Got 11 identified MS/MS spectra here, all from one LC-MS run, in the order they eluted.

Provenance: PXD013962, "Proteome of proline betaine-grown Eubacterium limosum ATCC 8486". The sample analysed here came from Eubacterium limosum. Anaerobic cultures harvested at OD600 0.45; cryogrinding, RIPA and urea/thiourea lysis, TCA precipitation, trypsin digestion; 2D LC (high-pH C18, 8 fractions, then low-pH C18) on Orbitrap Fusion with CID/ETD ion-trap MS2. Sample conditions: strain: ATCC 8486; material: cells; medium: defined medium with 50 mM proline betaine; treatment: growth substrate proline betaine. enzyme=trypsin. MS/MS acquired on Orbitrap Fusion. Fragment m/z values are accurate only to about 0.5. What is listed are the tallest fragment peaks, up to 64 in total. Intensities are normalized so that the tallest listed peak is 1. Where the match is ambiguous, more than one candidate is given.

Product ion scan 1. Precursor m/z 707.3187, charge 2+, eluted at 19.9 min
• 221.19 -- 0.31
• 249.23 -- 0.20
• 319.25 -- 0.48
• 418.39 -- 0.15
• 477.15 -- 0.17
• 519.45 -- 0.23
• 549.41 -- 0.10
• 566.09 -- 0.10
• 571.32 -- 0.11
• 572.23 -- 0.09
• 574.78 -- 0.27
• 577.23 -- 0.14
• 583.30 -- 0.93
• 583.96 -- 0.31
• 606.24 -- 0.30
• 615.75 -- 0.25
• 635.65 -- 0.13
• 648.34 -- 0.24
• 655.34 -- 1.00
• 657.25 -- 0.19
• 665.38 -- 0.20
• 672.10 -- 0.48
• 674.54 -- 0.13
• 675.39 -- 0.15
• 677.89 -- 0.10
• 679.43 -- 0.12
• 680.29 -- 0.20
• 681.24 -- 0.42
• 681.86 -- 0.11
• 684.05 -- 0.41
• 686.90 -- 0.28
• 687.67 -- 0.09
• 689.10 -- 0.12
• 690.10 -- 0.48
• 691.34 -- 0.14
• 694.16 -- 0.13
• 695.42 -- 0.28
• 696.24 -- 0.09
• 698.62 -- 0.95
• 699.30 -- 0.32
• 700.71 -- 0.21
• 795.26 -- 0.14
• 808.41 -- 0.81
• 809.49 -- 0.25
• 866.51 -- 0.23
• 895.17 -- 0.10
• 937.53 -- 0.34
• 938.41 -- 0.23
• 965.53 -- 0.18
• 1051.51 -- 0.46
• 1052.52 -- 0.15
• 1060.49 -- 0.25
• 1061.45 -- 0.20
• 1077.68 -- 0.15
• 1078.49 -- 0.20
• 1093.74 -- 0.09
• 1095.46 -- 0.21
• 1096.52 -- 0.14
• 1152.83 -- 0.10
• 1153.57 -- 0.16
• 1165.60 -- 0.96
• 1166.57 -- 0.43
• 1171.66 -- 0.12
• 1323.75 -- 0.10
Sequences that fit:
- TFNNEC[Carbamidomethyl]ETVTAK: 0.99
Fragment assignments:
319.25 → y3
418.39 → y4
519.45 → y5
648.34 → y6
808.41 → y7
937.53 → y8
1051.51 → y9
1165.60 → y10
583.30 → y10 2+
249.23 → b2
477.15 → b4
606.24 → b5
1095.46 → b9
1078.49 → b9-NH3
221.19 → a2
698.62 → precursor-H2O 2+
699.30 → precursor-NH3 2+
809.49 → y7 M+1
938.41 → y8 M+1
1052.52 → y9 M+1
1096.52 → b9 M+1
1166.57 → y10 M+1

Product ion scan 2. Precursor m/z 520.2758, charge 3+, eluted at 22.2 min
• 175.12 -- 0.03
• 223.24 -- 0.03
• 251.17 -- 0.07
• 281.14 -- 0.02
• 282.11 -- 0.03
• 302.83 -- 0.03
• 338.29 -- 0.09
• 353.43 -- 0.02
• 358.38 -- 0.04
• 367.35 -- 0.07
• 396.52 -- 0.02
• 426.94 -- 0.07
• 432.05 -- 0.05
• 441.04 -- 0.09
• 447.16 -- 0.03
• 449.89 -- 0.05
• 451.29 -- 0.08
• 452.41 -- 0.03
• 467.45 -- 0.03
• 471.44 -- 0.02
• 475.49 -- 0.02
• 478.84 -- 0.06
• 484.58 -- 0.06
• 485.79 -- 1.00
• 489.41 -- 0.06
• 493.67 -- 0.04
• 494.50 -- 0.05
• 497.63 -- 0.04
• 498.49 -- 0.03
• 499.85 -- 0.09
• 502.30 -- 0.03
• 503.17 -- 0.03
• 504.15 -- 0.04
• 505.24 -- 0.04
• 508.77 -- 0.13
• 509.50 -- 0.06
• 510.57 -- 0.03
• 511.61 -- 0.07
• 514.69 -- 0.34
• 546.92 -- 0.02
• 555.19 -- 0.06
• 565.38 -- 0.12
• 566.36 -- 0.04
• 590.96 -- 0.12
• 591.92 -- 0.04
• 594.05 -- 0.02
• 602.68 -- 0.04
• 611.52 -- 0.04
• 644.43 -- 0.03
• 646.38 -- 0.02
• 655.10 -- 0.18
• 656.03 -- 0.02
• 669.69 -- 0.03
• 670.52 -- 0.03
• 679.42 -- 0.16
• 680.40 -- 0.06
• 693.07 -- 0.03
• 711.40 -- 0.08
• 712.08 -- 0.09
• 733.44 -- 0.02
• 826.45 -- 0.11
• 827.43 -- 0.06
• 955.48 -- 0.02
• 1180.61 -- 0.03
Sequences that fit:
- HLKPGAEFNNLYR: 0.99
Fragment assignments:
175.12 → y1
338.29 → y2
451.29 → y3
565.38 → y4
679.42 → y5
826.45 → y6
955.48 → y7
1180.61 → y10
590.96 → y10 2+
655.10 → y11 2+
711.40 → y12 2+
251.17 → b2
302.83 → b6 2+
733.44 → b7
367.35 → b7 2+
441.04 → b8 2+
611.52 → b11 2+
693.07 → b12 2+
223.24 → a2
514.69 → precursor-H2O 3+
452.41 → y3 M+1
566.36 → y4 M+1
680.40 → y5 M+1
827.43 → y6 M+1

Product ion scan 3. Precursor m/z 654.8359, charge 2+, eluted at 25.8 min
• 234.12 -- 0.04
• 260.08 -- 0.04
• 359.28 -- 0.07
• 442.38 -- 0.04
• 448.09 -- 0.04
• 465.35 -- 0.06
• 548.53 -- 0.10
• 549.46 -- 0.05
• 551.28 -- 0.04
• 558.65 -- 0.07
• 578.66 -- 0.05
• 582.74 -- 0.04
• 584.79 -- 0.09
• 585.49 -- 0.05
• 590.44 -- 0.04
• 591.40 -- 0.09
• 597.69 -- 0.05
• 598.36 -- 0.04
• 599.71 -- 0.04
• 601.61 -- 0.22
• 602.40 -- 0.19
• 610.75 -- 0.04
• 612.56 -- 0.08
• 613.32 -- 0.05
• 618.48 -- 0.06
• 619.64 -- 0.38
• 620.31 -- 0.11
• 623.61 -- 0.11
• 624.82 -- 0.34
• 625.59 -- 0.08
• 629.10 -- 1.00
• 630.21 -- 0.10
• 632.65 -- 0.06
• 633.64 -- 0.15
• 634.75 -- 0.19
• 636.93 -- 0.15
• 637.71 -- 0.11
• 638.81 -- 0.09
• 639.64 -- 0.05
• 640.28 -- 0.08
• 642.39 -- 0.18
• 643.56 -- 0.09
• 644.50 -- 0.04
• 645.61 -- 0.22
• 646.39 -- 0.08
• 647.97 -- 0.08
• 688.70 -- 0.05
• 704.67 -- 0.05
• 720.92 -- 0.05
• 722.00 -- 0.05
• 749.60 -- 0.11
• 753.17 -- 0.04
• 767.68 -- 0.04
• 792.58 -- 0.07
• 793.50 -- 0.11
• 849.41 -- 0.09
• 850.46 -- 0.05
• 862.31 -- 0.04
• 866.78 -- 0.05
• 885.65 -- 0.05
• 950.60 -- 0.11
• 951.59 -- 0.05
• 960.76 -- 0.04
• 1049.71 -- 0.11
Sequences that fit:
- VC[Carbamidomethyl]VTGSGGLMISK: 0.90
Fragment assignments:
234.12 → y2
591.40 → y5
792.58 → y8
849.41 → y9
950.60 → y10
1049.71 → y11
260.08 → b2
359.28 → b3
442.38 → b4-H2O
850.46 → y9 M+1
951.59 → y10 M+1

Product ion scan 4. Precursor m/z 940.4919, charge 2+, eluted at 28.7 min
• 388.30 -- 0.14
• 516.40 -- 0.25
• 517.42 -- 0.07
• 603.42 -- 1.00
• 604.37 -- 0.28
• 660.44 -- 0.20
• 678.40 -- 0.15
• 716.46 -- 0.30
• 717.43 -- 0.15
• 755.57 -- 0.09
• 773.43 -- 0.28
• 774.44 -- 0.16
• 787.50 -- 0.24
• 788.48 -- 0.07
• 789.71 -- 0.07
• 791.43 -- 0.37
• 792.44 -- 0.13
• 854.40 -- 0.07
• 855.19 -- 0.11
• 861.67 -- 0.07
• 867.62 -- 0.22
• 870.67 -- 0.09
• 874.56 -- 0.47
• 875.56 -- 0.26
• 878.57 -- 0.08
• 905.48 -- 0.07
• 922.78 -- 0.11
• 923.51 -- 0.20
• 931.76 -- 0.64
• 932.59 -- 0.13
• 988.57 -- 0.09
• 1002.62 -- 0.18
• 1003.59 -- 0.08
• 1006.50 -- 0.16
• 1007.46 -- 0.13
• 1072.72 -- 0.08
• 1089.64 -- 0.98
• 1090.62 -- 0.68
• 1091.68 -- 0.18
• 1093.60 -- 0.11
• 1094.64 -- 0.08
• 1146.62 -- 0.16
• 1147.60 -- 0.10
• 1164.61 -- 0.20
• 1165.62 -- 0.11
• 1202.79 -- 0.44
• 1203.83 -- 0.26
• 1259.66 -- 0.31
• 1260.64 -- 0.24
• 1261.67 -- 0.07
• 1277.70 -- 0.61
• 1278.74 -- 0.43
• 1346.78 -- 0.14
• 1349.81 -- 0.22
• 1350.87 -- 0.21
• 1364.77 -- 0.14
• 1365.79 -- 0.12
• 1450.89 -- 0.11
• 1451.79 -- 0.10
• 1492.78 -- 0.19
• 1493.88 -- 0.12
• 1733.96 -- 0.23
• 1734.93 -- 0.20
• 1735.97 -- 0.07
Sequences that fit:
- TAEQTFISQSALSQQIK: 0.99
Fragment assignments:
388.30 → y3
516.40 → y4
603.42 → y5
716.46 → y6
787.50 → y7
874.56 → y8
1002.62 → y9
1089.64 → y10
1202.79 → y11
1349.81 → y12
1450.89 → y13
854.40 → y15 2+
678.40 → b6
791.43 → b7
878.57 → b8
1006.50 → b9
1093.60 → b10
1164.61 → b11
1277.70 → b12
1364.77 → b13
1492.78 → b14
1733.96 → b16
1072.72 → y10-NH3
660.44 → b6-H2O
773.43 → b7-H2O
988.57 → b9-H2O
1146.62 → b11-H2O
1259.66 → b12-H2O
1346.78 → b13-H2O
931.76 → precursor-H2O 2+
517.42 → y4 M+1
604.37 → y5 M+1
717.43 → y6 M+1
788.48 → y7 M+1
792.44 → b7 M+1
875.56 → y8 M+1
1003.59 → y9 M+1
1007.46 → b9 M+1
1090.62 → y10 M+1
1094.64 → b10 M+1
1165.62 → b11 M+1
1203.83 → y11 M+1
1278.74 → b12 M+1
1350.87 → y12 M+1
1365.79 → b13 M+1
1451.79 → y13 M+1
1493.88 → b14 M+1
1734.93 → b16 M+1

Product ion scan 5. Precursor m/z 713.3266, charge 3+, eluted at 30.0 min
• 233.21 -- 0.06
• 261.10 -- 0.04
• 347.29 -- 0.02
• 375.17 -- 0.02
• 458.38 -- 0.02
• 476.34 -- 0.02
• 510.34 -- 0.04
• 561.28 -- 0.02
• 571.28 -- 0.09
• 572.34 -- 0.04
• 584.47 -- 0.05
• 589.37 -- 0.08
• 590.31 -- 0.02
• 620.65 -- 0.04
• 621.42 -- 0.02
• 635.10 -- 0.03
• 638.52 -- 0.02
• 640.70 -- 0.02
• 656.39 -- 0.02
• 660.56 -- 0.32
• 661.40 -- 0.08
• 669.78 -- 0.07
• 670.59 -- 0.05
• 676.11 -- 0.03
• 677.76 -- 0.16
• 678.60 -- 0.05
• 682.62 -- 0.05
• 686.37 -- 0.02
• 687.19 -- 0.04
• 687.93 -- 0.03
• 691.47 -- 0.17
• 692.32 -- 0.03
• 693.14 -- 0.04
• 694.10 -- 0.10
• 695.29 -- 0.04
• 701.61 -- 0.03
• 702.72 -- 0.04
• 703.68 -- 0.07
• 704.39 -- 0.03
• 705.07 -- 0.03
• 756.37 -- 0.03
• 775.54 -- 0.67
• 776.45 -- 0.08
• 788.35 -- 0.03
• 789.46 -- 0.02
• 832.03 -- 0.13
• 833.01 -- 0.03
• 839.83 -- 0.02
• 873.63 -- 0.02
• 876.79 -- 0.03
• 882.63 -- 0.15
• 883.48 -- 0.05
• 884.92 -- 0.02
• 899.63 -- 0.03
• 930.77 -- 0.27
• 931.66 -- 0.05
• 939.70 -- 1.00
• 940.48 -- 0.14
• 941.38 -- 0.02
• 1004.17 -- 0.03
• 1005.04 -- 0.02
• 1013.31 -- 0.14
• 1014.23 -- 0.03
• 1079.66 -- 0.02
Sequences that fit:
- IFNTIYC[Carbamidomethyl]ELC[Carbamidomethyl]GEGAPEHK: 0.90
Fragment assignments:
510.34 → y4
694.10 → y12 2+
775.54 → y13 2+
832.03 → y14 2+
882.63 → y15 2+
939.70 → y16 2+
1013.31 → y17 2+
261.10 → b2
375.17 → b3
476.34 → b4
589.37 → b5
686.37 → b11 2+
571.28 → b5-H2O
233.21 → a2
677.76 → b11-H2O 2+ or b11-NH3 2+
930.77 → y16-H2O 2+ or y16-NH3 2+
590.31 → b5 M+1

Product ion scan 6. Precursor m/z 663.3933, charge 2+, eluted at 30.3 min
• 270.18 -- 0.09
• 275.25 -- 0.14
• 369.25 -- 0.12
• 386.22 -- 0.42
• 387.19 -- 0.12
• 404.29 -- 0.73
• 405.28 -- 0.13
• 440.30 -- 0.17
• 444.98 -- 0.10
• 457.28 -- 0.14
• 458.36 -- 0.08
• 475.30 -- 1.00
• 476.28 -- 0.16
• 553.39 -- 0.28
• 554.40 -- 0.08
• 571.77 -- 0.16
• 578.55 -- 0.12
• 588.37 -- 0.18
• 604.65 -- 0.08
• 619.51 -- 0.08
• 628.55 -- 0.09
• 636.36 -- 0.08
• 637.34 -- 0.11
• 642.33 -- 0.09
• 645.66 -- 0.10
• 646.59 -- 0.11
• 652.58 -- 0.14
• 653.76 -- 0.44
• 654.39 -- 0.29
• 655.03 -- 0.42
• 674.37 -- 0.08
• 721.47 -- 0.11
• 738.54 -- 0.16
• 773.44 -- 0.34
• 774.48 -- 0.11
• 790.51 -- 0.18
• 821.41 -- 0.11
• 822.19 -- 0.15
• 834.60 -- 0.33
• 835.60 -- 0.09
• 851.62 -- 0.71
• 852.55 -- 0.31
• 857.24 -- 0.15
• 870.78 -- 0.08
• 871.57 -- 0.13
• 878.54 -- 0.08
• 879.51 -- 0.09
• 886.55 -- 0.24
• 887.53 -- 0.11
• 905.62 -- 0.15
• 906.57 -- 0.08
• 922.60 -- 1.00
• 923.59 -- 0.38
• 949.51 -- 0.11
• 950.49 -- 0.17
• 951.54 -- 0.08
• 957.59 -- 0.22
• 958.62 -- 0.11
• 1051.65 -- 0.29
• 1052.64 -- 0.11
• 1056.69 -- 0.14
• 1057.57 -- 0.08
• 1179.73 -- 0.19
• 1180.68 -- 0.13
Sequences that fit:
- GLVVALNAIAEQK: 0.99
Fragment assignments:
275.25 → y2
404.29 → y3
475.30 → y4
588.37 → y5
773.44 → y7
886.55 → y8
957.59 → y9
1056.69 → y10
578.55 → y11 2+
270.18 → b3
369.25 → b4
440.30 → b5
553.39 → b6
738.54 → b8
851.62 → b9
922.60 → b10
1051.65 → b11
1179.73 → b12
386.22 → y3-H2O
457.28 → y4-H2O
721.47 → b8-NH3
834.60 → b9-NH3
905.62 → b10-NH3
654.39 → precursor-H2O 2+
405.28 → y3 M+1
476.28 → y4 M+1
554.40 → b6 M+1
774.48 → y7 M+1
835.60 → b9-NH3 M+1
852.55 → b9 M+1
887.53 → y8 M+1
906.57 → b10-NH3 M+1
923.59 → b10 M+1
958.62 → y9 M+1
1052.64 → b11 M+1
1057.57 → y10 M+1
1180.68 → b12 M+1

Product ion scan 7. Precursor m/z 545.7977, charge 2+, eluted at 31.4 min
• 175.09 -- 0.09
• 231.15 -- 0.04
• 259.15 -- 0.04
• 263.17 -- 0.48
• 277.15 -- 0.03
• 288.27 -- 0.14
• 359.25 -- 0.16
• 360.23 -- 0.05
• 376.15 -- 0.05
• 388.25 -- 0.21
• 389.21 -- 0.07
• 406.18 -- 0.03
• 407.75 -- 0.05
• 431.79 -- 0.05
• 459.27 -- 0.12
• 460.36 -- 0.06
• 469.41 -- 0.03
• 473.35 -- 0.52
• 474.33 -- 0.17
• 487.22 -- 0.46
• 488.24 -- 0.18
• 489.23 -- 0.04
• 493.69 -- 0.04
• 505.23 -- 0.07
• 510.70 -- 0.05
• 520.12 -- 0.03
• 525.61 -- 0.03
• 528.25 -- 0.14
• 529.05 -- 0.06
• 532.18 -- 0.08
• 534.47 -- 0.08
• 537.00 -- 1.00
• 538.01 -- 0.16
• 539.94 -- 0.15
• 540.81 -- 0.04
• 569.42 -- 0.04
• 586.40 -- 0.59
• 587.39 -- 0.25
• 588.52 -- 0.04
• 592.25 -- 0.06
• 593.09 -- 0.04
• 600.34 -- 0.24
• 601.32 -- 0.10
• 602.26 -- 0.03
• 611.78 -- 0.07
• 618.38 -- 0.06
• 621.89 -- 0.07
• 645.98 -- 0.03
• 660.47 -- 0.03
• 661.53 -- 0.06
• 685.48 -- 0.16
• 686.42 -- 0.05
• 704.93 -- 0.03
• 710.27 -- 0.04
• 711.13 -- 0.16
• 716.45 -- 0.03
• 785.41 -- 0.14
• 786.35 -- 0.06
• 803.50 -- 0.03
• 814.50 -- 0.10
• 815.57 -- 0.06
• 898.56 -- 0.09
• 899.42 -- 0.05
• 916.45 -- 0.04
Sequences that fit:
- EFEVLNALR: 0.99
Fragment assignments:
175.09 → y1
288.27 → y2
359.25 → y3
473.35 → y4
586.40 → y5
685.48 → y6
814.50 → y7
407.75 → y7 2+
277.15 → b2
406.18 → b3
505.23 → b4
618.38 → b5
803.50 → b7
916.45 → b8
569.42 → y5-NH3
259.15 → b2-H2O
388.25 → b3-H2O
487.22 → b4-H2O
600.34 → b5-H2O
785.41 → b7-H2O
898.56 → b8-H2O
537.00 → precursor-H2O 2+
360.23 → y3 M+1
474.33 → y4 M+1
488.24 → b4-H2O M+1
587.39 → y5 M+1
601.32 → b5-H2O M+1
686.42 → y6 M+1
815.57 → y7 M+1

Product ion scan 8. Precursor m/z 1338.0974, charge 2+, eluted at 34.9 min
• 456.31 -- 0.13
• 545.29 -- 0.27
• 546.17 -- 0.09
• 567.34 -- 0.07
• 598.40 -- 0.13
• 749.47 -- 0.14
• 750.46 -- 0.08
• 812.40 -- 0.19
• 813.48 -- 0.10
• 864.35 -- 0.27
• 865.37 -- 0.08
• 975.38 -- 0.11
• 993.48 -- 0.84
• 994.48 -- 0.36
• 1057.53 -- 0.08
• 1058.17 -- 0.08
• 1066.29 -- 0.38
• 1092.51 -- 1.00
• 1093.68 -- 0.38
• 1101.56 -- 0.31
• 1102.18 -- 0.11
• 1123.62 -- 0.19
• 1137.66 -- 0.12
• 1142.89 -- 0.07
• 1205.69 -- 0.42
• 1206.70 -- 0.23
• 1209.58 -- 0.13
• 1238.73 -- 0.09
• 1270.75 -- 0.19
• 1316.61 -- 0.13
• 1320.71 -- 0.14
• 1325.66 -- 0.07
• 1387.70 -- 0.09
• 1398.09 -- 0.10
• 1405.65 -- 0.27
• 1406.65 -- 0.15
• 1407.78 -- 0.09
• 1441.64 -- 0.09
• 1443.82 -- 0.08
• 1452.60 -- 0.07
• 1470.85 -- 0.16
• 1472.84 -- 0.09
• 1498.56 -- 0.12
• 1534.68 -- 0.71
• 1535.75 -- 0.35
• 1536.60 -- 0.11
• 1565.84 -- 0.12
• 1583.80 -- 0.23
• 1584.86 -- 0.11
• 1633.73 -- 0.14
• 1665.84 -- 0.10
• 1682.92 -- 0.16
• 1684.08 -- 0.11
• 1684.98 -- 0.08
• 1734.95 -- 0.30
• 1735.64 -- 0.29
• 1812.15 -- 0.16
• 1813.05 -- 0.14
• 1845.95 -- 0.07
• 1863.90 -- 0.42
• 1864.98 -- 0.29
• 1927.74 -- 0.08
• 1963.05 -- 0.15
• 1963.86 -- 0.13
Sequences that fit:
- AEMAAAPAVETVEAEIVEDDQDDEK: 0.99
Fragment assignments:
749.47 → y6
864.35 → y7
993.48 → y8
1092.51 → y9
1205.69 → y10
1405.65 → y12
1534.68 → y13
1633.73 → y14
1734.95 → y15
1863.90 → y16
1963.05 → y17
1066.29 → y19 2+
1101.56 → y20 2+
545.29 → b6
812.40 → b9
1270.75 → b13
1470.85 → b15
1583.80 → b16
1682.92 → b17
1812.15 → b18
975.38 → y8-H2O
1316.61 → y11-H2O
1387.70 → y12-H2O
1845.95 → y16-H2O
456.31 → b5-H2O
1123.62 → b12-H2O
1452.60 → b15-H2O
1565.84 → b16-H2O
546.17 → b6 M+1
750.46 → y6 M+1
813.48 → b9 M+1
865.37 → y7 M+1
994.48 → y8 M+1
1093.68 → y9 M+1
1206.70 → y10 M+1
1406.65 → y12 M+1
1535.75 → y13 M+1
1584.86 → b16 M+1
1684.08 → b17 M+1
1813.05 → b18 M+1
1864.98 → y16 M+1
1963.86 → y17 M+1

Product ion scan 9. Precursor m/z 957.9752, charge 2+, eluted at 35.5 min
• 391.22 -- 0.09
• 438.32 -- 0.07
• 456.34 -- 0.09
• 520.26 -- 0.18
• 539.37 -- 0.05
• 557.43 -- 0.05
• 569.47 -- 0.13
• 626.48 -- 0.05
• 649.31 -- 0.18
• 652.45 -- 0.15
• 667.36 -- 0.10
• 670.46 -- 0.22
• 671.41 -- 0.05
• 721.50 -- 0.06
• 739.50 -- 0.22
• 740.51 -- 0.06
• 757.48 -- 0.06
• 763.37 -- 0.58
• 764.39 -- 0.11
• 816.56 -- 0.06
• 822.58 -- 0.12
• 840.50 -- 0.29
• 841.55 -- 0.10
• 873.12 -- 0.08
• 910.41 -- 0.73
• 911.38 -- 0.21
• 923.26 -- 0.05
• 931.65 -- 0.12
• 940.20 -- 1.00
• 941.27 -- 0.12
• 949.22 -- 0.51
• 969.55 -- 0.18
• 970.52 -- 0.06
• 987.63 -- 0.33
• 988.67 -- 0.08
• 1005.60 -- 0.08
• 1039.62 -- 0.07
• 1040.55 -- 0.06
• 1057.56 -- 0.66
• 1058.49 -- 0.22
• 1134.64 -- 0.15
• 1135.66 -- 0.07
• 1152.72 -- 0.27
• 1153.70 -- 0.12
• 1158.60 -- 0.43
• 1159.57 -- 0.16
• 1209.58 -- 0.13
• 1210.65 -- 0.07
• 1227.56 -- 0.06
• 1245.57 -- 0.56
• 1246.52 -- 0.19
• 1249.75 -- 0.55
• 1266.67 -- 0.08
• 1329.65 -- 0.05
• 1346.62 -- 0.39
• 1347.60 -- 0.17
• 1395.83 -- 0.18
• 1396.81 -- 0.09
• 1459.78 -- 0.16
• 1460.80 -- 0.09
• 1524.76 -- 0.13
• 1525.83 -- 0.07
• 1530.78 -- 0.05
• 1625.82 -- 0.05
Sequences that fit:
- AVITALTSTFFNEETDR: 0.99
Fragment assignments:
391.22 → y3
520.26 → y4
649.31 → y5
763.37 → y6
910.41 → y7
1057.56 → y8
1158.60 → y9
1245.57 → y10
1346.62 → y11
1459.78 → y12
1530.78 → y13
816.56 → y14 2+
873.12 → y15 2+
456.34 → b5
569.47 → b6
670.46 → b7
757.48 → b8
1005.60 → b10
1152.72 → b11
1266.67 → b12
1395.83 → b13
1524.76 → b14
1625.82 → b15
1039.62 → y8-H2O
1227.56 → y10-H2O
1329.65 → y11-NH3
721.50 → y12-H2O 2+
438.32 → b5-H2O
652.45 → b7-H2O
739.50 → b8-H2O
840.50 → b9-H2O
987.63 → b10-H2O
1134.64 → b11-H2O
949.22 → precursor-H2O 2+
671.41 → b7 M+1
764.39 → y6 M+1
841.55 → b9-H2O M+1
911.38 → y7 M+1
988.67 → b10-H2O M+1
1058.49 → y8 M+1
1153.70 → b11 M+1
1159.57 → y9 M+1
1246.52 → y10 M+1
1347.60 → y11 M+1
1396.81 → b13 M+1
1460.80 → y12 M+1
1525.83 → b14 M+1

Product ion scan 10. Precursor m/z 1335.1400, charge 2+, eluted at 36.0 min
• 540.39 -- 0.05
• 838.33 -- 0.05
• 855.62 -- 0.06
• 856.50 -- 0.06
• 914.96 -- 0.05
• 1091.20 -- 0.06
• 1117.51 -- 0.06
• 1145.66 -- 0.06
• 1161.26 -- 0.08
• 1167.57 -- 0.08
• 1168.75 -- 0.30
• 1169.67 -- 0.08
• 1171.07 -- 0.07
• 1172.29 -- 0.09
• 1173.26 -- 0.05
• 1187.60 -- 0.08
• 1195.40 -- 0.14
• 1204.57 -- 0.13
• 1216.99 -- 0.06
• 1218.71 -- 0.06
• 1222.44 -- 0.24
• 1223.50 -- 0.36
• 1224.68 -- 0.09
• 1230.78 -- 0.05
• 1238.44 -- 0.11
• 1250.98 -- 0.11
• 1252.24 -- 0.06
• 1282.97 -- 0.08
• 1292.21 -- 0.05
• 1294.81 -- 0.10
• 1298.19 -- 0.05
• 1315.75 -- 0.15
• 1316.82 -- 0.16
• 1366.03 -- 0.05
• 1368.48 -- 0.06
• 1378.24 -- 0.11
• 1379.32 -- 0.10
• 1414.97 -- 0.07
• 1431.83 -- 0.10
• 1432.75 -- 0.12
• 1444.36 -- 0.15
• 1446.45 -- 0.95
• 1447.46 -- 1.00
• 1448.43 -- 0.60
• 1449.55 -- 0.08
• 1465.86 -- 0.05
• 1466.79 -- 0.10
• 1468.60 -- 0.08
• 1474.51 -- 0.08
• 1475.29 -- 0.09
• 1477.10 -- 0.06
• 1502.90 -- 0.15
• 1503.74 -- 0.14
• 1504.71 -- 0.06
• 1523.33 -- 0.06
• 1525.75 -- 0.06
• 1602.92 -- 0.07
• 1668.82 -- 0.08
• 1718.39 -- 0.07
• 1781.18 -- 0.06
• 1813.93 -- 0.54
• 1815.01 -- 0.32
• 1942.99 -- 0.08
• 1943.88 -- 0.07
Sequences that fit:
- GINLVDDEPDVAVQSFDTTLTYEK: 0.90
Fragment assignments:
540.39 → y4
855.62 → y7
1117.51 → y9
1204.57 → y10
1431.83 → y12
1502.90 → y13
1813.93 → y16
1942.99 → y17
856.50 → b8
1167.57 → b11
1238.44 → b12
1465.86 → b14
1187.60 → y10-NH3
1315.75 → y11-NH3
1503.74 → y13 M+1
1943.88 → y17 M+1

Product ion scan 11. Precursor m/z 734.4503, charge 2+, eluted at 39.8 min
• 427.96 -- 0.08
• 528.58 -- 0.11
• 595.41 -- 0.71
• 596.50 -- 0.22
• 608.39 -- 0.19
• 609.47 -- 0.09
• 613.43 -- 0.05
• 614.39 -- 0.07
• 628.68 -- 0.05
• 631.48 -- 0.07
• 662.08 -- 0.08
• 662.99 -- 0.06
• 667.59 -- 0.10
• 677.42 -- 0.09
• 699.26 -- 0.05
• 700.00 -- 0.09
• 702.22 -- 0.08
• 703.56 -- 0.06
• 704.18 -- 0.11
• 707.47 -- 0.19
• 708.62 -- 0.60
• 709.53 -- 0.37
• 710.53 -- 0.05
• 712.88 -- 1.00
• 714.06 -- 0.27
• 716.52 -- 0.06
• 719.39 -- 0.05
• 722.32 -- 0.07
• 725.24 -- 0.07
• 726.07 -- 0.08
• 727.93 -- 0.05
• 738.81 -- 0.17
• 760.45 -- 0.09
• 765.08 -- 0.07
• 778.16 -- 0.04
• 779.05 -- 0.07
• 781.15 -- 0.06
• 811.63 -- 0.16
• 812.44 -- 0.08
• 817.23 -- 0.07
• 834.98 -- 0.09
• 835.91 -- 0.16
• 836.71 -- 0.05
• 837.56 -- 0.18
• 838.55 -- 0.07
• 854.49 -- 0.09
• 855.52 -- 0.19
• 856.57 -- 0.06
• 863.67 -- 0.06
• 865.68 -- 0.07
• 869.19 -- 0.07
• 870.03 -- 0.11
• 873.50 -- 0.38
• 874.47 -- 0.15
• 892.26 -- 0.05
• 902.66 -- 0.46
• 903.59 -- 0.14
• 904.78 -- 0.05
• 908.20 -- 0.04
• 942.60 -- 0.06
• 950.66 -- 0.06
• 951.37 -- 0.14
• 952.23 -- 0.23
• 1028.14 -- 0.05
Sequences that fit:
- LAVFSIELPPLIR: 0.90
Fragment assignments:
595.41 → y5
708.62 → y6
837.56 → y7
950.66 → y8
631.48 → b6
760.45 → b7
873.50 → b8
613.43 → b6-H2O
855.52 → b8-H2O
942.60 → a9
596.50 → y5 M+1
838.55 → y7 M+1
856.57 → b8-H2O M+1
874.47 → b8 M+1